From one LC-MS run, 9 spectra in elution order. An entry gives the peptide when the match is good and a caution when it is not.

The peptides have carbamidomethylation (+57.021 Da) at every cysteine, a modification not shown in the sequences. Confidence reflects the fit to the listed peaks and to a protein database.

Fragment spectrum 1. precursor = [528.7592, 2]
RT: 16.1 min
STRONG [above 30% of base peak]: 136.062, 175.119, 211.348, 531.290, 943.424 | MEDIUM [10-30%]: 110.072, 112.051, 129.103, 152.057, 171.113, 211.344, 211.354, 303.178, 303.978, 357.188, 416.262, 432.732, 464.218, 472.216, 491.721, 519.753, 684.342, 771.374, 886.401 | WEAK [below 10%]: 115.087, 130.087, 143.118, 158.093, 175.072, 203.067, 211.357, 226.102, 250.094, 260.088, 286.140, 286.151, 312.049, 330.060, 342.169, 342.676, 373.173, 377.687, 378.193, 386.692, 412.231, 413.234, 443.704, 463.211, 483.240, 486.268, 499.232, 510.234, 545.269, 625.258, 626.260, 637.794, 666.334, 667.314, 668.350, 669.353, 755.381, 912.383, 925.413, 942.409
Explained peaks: 175.119 [y1]; 303.178 [y2]; 416.262 [y3]; 531.290 [y4]; 684.342 [y5]; 342.676 [y5++]; 771.374 [y6]; 886.401 [y7]; 443.704 [y7++]; 943.424 [y8]; 472.216 [y8++]; 171.113 [b2]; 286.140 [b3]; 373.173 [b4]; 158.093 [y1-NH3]; 286.151 [y2-NH3]; 666.334 [y5-H2O]; 667.314 [y5-NH3]; 925.413 [y8-H2O]; 463.211 [y8-H2O++]; 143.118 [a2]; 519.753 [p-H2O++]; 175.072 [internal DS-CO]; 203.067 [internal DS]; 260.088 [internal GDS]; 510.234 [internal H(+15.99)DLQ]; 110.072 [immonium H]
First choice: LGDSH(+15.99)DLQR (likely)

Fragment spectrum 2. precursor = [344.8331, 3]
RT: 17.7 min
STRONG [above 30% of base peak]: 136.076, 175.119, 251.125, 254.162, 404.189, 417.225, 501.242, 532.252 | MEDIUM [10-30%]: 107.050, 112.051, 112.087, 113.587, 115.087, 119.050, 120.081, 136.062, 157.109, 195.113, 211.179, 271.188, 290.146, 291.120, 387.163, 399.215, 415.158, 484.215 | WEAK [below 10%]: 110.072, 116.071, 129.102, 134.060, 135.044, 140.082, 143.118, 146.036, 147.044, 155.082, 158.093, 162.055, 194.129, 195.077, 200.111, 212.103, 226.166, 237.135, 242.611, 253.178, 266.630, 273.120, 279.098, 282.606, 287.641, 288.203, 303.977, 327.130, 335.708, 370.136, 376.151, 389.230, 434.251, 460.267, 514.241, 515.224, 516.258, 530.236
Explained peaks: 175.119 [y1]; 290.146 [y2]; 404.189 [y3]; 501.242 [y4]; 251.125 [y4++]; 417.225 [b3]; 532.252 [b4]; 266.630 [b4++]; 157.109 [y1-H2O]; 158.093 [y1-NH3]; 273.120 [y2-NH3]; 387.163 [y3-NH3]; 484.215 [y4-NH3]; 242.611 [y4-NH3++]; 399.215 [b3-H2O]; 200.111 [b3-H2O++]; 514.241 [b4-H2O]; 515.224 [b4-NH3]; 389.230 [a3]; 212.103 [internal PN]; 327.130 [internal DPN]; 376.151 [internal P(+15.99)FD]; 112.087 [immonium R-NH3]; 120.081 [immonium F]
First choice: RP(+15.99)FDPNDR (likely)

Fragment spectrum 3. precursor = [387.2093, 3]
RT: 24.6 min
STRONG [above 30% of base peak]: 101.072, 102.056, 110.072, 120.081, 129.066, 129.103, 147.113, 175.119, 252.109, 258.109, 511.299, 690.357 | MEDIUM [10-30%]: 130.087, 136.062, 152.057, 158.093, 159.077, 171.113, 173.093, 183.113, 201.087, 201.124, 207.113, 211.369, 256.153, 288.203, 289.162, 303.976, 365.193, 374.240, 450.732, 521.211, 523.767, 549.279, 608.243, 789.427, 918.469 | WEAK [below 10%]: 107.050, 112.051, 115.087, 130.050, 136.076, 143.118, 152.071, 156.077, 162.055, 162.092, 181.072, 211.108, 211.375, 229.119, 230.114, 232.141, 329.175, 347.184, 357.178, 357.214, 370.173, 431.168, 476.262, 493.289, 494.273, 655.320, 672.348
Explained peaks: -
First choice: no reliable match

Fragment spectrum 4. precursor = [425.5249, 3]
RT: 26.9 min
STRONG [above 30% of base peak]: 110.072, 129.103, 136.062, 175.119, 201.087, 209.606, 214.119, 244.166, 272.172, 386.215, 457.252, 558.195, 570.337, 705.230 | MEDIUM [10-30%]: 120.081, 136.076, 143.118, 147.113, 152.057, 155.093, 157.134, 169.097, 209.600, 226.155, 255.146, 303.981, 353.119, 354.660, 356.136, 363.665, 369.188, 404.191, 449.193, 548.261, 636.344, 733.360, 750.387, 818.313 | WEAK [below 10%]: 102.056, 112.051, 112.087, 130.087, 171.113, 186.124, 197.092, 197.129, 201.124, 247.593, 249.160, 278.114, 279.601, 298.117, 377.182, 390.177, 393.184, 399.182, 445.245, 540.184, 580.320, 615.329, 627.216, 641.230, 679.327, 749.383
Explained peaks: 175.119 [y1]; 272.172 [y2]; 386.215 [y3]; 457.252 [y4]; 570.337 [y5]; 356.136 [b2]; 558.195 [b4]; 279.601 [b4++]; 705.230 [b5]; 353.119 [b5++]; 818.313 [b6]; 255.146 [y2-NH3]; 369.188 [y3-NH3]; 540.184 [b4-H2O]; 641.230 [b5-CH4SO]; 404.191 [p-CH4SO+++]; 110.072 [immonium H]; 112.087 [immonium R-NH3]
First choice: HW(+31.99)SDM(+15.99)LANPR (probable)
Elemental formula: C53H79N17O18S | Precursor error: +1.5 ppm

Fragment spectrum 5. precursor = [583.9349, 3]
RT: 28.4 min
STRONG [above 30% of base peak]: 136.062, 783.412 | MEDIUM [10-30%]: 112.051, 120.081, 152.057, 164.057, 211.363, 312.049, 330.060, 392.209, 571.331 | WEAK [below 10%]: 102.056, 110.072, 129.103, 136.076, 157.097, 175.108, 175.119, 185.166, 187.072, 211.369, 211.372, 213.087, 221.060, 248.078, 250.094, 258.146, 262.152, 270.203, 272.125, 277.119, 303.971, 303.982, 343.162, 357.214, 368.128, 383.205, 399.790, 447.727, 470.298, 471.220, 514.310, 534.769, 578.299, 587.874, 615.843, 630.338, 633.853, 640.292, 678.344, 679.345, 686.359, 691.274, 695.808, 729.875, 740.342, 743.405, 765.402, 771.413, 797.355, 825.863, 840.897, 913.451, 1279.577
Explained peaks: 514.310 [y5]; 571.331 [y6]; 686.359 [y7]; 783.412 [y8]; 392.209 [y8++]; 1279.577 [y12]; 640.292 [y12++]; 797.355 [y15++]; 825.863 [y16++]; 157.097 [b2]; 272.125 [b3]; 343.162 [b4]; 471.220 [b5]; 691.274 [b7]; 765.402 [y8-H2O]; 383.205 [y8-H2O++]; 447.727 [y9-H2O++]; 695.808 [y13-NH3++]; 129.103 [a2]; 368.128 [internal GM(+31.99)F]; 102.056 [immonium E]; 120.081 [immonium F]
First choice: VGDAQGM(+31.99)FEPDGGGRPK (probable)
Elemental formula: C72H112N22O27S | Precursor error: +2.3 ppm

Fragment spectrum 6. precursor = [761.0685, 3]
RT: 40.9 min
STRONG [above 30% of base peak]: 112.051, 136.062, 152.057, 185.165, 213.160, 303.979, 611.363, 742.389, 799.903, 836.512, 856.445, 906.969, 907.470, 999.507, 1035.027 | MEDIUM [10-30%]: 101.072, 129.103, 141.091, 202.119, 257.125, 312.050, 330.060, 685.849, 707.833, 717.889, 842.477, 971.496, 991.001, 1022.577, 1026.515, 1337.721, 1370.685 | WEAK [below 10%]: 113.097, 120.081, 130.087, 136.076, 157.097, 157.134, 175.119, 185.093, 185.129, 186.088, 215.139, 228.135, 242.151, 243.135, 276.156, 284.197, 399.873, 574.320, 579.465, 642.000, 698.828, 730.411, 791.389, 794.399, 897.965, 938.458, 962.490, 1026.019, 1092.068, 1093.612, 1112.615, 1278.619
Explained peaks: 611.363 [y5]; 836.512 [y7]; 1022.577 [y9]; 1093.612 [y10]; 1370.685 [y12]; 685.849 [y12++]; 742.389 [y13++]; 799.903 [y14++]; 856.445 [y15++]; 906.969 [y16++]; 999.507 [y18++]; 1035.027 [y19++]; 213.160 [b2]; 284.197 [b3]; 129.103 [y1-H2O]; 130.087 [y1-NH3]; 791.389 [y14-NH3++]; 897.965 [y16-H2O++]; 962.490 [y17-NH3++]; 991.001 [y18-NH3++]; 1026.019 [y19-H2O++]; 1026.515 [y19-NH3++]; 185.165 [a2]; 157.134 [internal LA-CO]; 185.129 [internal LA]; 186.088 [internal GQ]; 215.139 [internal TL]; 228.135 [internal IN]; 242.151 [internal LAG]; 257.125 [internal AGQ]; 101.072 [immonium Q]; 907.470 [y16++ isotope]
First choice: VLAGQTLDINM(+31.99)AGEPKPNRPK (probable)
Elemental formula: C97H165N29O32S | Precursor error: -2.6 ppm

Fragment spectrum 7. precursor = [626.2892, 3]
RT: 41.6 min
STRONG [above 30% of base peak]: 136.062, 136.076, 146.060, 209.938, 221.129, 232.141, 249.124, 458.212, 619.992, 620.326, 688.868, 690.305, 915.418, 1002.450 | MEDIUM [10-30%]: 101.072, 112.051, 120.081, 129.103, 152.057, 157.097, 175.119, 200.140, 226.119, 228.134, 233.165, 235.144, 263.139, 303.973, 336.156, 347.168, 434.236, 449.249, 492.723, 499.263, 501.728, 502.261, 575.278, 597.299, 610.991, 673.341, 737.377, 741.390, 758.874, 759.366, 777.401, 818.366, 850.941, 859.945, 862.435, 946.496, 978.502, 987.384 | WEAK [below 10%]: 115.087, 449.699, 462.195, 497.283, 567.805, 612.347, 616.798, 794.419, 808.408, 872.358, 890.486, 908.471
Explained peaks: 175.119 [y1]; 434.236 [y4]; 597.299 [y5]; 872.358 [y7]; 987.384 [y8]; 777.401 [b7]; 890.486 [b8]; 235.144 [b4-NH3++]; 136.076 [immonium Y]
First choice: KLLMM(+31.99)AGIDDCYTSAR (unlikely); KLLM(+31.99)MAGIDDCYTSAR (unlikely)
The doubt is over which residue is modified.

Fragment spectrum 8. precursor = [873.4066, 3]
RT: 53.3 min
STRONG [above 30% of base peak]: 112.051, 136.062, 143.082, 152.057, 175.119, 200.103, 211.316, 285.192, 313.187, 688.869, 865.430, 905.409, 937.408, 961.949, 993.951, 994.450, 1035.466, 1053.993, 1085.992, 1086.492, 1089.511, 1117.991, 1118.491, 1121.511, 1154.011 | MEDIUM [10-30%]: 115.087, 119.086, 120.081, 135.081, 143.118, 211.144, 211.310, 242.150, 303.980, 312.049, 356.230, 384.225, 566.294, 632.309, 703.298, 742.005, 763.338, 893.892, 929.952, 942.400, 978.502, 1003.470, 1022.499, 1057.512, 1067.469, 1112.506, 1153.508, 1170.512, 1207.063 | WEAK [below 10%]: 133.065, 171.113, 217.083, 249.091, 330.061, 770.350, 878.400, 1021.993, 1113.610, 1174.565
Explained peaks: 175.119 [y1]; 566.294 [y4]; 942.400 [y7]; 1170.512 [y9]; 1067.469 [y17++]; 1117.991 [y18++]; 1153.508 [y19++]; 143.082 [b2]; 200.103 [b3]; 313.187 [b4]; 384.225 [b5]; 878.400 [y7-CH4SO]; 1035.466 [y17-CH4SO++]; 1085.992 [y18-CH4SO++]; 1121.511 [y19-CH4SO++]; 115.087 [a2]; 285.192 [a4]; 356.230 [a5]; 242.150 [internal AGL]; 1086.492 [y18-CH4SO++ isotope]; 1118.491 [y18++ isotope]; 1154.011 [y19++ isotope]
First choice: AAGLATM(+31.99)ISTMRPDIDNM(+15.99)DEYVR (unlikely); AAGLATMISTM(+31.99)RPDIDNM(+15.99)DEYVR (unlikely)
The doubt is over which residue is modified.

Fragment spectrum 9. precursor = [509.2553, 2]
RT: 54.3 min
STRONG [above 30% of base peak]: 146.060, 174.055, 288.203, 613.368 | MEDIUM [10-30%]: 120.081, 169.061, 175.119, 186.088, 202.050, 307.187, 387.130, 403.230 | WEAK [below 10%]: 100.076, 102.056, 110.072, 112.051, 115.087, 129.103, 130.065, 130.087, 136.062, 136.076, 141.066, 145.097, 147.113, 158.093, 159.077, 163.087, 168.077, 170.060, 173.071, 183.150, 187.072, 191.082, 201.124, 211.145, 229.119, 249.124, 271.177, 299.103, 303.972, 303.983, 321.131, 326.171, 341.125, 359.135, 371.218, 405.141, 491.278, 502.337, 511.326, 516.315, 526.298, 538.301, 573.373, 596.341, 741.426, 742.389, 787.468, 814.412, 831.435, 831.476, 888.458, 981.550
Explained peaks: 175.119 [y1]; 288.203 [y2]; 403.230 [y3]; 516.315 [y4]; 613.368 [y5]; 307.187 [y5++]; 831.435 [y6]; 888.458 [y7]; 187.072 [b2]; 405.141 [b3]; 158.093 [y1-NH3]; 271.177 [y2-NH3]; 596.341 [y5-NH3]; 814.412 [y6-NH3]; 169.061 [b2-H2O]; 387.130 [b3-H2O]; 102.056 [a1]; 159.077 [a2]; 183.150 [internal PL-CO]; 201.124 [internal LD-CO]; 211.145 [internal PL]; 229.119 [internal LD]; 326.171 [internal PLD]
First choice: EGW(+31.99)PLDIR (probable)
Elemental formula: C45H68N12O15 | Precursor error: +3.3 ppm

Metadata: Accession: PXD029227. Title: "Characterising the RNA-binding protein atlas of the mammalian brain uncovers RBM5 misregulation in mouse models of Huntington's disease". Sampled organism(s): Mus musculus. Sample details: material: brain hemisphere dissociated cells; genotype: wild type (R6/2 littermate); treatment: UV cross-linked (254 nm); extract: oligo(dT) pull-down of RNA-bound peptides; method: Q Exactive HF, C18 nanoLC, DDA. Proteins were proteolysed with trypsin. Fragmentation was done with HCD.